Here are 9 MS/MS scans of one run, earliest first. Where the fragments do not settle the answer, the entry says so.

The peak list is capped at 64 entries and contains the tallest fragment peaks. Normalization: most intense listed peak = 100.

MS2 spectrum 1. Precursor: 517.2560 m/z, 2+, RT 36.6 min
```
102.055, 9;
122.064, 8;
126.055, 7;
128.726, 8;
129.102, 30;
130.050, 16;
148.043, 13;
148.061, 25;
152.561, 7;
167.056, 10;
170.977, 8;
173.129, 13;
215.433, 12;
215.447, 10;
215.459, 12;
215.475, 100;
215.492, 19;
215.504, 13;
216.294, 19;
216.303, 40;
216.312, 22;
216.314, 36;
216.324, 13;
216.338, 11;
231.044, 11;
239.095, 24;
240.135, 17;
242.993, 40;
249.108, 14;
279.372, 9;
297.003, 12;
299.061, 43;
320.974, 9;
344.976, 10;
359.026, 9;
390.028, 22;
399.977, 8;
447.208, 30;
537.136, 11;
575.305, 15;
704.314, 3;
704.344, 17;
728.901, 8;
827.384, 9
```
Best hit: ESIEKPTTE
Chance of being right: 99%
Assigned peaks: 102.055 [a1]; 130.050 [y1-H2O]; 148.061 [y1]; 249.108 [y2]; 447.208 [y4]; 575.305 [y5]; 704.344 [y6]

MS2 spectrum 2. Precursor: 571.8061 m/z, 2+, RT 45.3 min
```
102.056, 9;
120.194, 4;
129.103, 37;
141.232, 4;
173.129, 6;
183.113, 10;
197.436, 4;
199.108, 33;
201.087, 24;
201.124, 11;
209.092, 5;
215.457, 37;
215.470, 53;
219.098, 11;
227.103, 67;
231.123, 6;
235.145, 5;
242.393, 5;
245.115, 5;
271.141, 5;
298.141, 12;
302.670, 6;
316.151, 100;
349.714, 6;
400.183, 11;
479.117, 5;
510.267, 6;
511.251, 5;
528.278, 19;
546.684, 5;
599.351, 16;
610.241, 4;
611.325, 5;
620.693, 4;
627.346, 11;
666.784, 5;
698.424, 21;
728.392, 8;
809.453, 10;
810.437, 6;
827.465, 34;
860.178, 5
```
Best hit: VTVKGNVEPEA
Chance of being right: 99%
Assigned peaks: 102.056 [imm E]; 173.129 [a2]; 183.113 [b2-H2O]; 199.108 [internal-EP-CO]; 201.087 [y2-H2O]; 201.124 [b2]; 209.092 [internal-EP-H2O]; 219.098 [y2]; 227.103 [internal-EP]; 271.141 [internal-GNV]; 298.141 [y3-H2O]; 316.151 [y3]; 349.714 [b7^2]; 400.183 [internal-GNVE]; 599.351 [b6]; 698.424 [b7]; 809.453 [b8-H2O]; 810.437 [b8-NH3]; 827.465 [b8]

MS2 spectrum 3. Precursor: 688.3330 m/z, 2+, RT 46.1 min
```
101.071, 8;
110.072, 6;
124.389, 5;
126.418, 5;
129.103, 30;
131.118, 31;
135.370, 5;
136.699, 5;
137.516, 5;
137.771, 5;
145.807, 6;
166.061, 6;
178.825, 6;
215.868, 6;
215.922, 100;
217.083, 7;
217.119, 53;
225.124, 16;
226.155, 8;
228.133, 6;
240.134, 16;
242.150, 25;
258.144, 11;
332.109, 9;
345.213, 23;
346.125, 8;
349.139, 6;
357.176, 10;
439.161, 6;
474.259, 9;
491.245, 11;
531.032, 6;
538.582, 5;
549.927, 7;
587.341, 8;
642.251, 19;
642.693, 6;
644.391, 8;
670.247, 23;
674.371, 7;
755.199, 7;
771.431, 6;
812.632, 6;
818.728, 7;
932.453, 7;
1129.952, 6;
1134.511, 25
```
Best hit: LQDSEESIEKPT
Chance of being right: 99%
Assigned peaks: 101.071 [imm Q]; 217.119 [y2]; 225.124 [b2-NH3]; 242.150 [b2]; 332.109 [internal-DSE]; 345.213 [y3]; 346.125 [internal-SEE]; 357.176 [b3]; 474.259 [y4]; 587.341 [y5]; 674.371 [y6]; 932.453 [y8]; 1134.511 [y10]

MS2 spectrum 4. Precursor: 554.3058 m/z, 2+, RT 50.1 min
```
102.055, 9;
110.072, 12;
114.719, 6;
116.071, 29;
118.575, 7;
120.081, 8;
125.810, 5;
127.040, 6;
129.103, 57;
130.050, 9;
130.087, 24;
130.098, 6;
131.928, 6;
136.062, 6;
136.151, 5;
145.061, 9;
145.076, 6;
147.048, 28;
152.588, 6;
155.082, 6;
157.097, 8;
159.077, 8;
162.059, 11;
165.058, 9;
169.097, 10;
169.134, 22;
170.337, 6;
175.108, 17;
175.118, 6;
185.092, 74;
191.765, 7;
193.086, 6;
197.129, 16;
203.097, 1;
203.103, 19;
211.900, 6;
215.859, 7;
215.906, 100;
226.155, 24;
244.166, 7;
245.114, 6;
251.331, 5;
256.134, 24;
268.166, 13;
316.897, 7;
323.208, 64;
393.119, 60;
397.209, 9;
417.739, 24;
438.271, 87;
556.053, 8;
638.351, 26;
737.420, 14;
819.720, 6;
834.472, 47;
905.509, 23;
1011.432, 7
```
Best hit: TTAPVAEPPKP
Chance of being right: 99%
Assigned peaks: 102.055 [imm E]; 116.071 [y1]; 175.108 [a2]; 185.092 [b2-H2O]; 203.103 [b2]; 226.155 [y2-H2O]; 244.166 [y2]; 268.166 [internal-APV]; 323.208 [y3-H2O]; 397.209 [internal-PVAE]; 417.739 [y8^2]; 438.271 [y4]; 638.351 [y6]; 737.420 [y7]; 834.472 [y8]; 905.509 [y9]

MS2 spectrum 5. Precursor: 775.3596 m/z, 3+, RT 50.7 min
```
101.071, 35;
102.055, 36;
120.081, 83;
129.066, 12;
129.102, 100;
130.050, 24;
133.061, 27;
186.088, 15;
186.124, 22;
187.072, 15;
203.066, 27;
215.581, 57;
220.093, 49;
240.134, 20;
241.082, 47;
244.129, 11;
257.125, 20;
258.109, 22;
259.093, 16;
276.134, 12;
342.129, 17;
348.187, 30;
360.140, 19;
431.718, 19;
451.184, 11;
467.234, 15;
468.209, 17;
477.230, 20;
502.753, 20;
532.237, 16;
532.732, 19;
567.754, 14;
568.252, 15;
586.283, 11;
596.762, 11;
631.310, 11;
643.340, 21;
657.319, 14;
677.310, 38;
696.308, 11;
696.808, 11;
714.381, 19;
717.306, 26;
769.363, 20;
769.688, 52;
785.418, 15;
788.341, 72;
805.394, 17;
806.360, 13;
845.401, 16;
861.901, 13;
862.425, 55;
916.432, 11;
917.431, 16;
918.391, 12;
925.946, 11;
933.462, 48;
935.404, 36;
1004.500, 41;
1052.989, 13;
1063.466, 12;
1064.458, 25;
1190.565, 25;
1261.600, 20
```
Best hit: EESVEVKSQETVQDENTEDK isolated at M+1
Chance of being right: 55%
Other contenders: EEPSASDPGDPEADKFYDLIK isolated at M+1, 10%; none of these, 35%
The fragments do not clearly separate these candidates.
Assigned peaks, taking the likeliest candidate: 101.071 [imm Q]; 102.055 [a1]; 129.102 [y1-H2O]; 241.082 [b2-H2O]; 244.129 [y2-H2O]; 259.093 [b2]; 717.306 [y6-H2O]

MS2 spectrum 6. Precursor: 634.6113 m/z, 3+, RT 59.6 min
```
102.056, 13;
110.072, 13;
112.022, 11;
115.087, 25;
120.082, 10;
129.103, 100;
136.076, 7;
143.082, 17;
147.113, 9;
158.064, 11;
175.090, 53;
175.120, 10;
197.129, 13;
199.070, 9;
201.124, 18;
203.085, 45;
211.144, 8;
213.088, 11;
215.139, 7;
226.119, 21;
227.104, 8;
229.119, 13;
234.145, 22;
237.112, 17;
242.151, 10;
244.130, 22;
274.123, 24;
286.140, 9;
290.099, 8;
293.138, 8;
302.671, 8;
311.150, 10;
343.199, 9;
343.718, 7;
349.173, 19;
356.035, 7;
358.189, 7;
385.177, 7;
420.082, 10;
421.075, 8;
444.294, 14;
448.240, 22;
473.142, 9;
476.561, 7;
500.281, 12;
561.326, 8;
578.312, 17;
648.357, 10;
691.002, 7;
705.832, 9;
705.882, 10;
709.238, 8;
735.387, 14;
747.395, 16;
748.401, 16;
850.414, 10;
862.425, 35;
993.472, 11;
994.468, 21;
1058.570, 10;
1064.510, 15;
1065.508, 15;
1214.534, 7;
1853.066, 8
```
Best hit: DAQ[Deamidated]ERSGLMSGM[Oxidation]SSVDSK
Chance of being right: 45%
Other contenders: none of these, 55%
Assigned peaks: 102.056 [imm E]; 129.103 [y1-H2O]; 147.113 [y1]; 175.090 [y3^2]; 234.145 [y2]; 349.173 [y3]; 385.177 [y7^2]; 448.240 [y4]; 1214.534 [y12]

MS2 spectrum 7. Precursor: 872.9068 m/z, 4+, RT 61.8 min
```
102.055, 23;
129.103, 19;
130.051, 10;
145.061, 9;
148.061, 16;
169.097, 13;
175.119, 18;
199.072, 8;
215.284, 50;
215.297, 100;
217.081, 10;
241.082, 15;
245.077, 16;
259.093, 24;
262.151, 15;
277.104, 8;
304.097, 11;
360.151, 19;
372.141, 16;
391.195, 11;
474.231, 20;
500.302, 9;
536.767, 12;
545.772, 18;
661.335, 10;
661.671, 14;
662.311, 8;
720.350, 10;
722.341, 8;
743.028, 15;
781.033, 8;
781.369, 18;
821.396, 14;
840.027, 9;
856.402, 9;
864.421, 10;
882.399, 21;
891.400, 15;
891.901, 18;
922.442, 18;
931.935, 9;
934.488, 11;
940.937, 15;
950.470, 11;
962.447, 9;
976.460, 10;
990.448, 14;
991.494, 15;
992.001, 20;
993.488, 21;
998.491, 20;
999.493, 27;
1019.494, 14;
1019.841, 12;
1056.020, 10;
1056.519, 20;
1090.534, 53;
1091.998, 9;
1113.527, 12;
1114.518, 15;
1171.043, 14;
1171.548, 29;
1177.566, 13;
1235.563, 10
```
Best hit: [Carbamyl]-AEEYKNNVPEHETPTVATEESPATTTEVTDR
Chance of being right: 20%
Other contenders: AEEYK[Carbamyl]NNVPEHETPTVATEESPATTTEVTDR, 15%; none of these, 65%
Localization is not certain.
Assigned peaks, taking the likeliest candidate: 102.055 [imm E]; 175.119 [y1]; 391.195 [y3]; 536.767 [y10-H2O^2]; 545.772 [y10^2]; 720.350 [y6]; 821.396 [y7]; 856.402 [b23^3]; 891.901 [b15^2]; 922.442 [y8]; 976.460 [y9-NH3]; 993.488 [y9]; 1090.534 [y10]; 1091.998 [b19^2]; 1177.566 [y11]

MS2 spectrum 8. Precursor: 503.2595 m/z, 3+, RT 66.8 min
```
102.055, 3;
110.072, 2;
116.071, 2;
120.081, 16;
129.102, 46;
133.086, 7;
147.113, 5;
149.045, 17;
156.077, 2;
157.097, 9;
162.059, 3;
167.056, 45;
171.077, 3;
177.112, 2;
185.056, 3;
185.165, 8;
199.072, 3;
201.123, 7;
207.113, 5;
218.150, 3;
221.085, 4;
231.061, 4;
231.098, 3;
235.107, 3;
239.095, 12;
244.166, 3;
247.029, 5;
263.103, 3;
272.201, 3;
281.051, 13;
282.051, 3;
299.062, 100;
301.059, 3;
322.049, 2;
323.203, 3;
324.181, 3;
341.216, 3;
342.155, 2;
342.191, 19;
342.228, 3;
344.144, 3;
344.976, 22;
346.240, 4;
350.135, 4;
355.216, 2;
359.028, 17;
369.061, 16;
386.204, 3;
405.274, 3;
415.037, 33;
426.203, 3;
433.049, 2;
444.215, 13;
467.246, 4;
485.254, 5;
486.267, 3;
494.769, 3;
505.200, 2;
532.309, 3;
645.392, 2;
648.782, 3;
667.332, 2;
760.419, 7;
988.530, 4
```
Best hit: GVESFDIDIKEQK
Chance of being right: 90%
Assigned peaks: 102.055 [imm E]; 120.081 [imm F]; 129.102 [a2]; 147.113 [y1]; 157.097 [b2]; 323.203 [y5^2]; 386.204 [y3-H2O]; 494.769 [y8^2]; 532.309 [y4]; 645.392 [y5]; 667.332 [y11-H2O^2]; 760.419 [y6]; 988.530 [y8]

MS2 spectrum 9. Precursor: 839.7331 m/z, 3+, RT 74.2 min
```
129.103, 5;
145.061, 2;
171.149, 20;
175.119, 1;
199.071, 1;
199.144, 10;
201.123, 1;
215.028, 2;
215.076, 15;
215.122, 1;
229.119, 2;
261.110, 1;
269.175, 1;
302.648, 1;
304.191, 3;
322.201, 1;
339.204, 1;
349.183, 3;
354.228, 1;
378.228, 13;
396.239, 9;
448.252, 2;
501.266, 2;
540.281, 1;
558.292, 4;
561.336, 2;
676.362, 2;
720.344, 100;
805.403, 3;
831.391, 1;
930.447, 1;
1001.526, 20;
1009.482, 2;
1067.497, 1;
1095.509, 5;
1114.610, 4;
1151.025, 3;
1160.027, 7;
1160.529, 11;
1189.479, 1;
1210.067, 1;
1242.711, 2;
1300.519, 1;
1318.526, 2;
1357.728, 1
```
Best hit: VVEGDSAEEDEN[Deamidated]KLPVEDIVSSR
Chance of being right: 98%
Assigned peaks: 171.149 [a2]; 175.119 [y1]; 199.144 [b2]; 349.183 [y3]; 448.252 [y4]; 501.266 [y9^2]; 561.336 [y5]; 676.362 [y6]; 805.403 [y7]; 930.447 [y16^2]; 1001.526 [y9]; 1009.482 [y18^2]; 1095.509 [y20^2]; 1114.610 [y10]; 1151.025 [y21-H2O^2]; 1160.027 [y21^2]; 1160.529 [y21^2 iso1]; 1242.711 [y11]; 1357.728 [y12]

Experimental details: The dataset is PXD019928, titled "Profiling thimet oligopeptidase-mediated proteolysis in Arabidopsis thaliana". The sample was obtained from Arabidopsis thaliana. Sample details: strain: Col-0; material: leaf (rosette); genotype: wild type; time: 6 weeks; extract: TCA/acetone extract, SCX peptide enrichment. For digestion, trypsin was used. What were the spectra measured on? Q Exactive HF-X.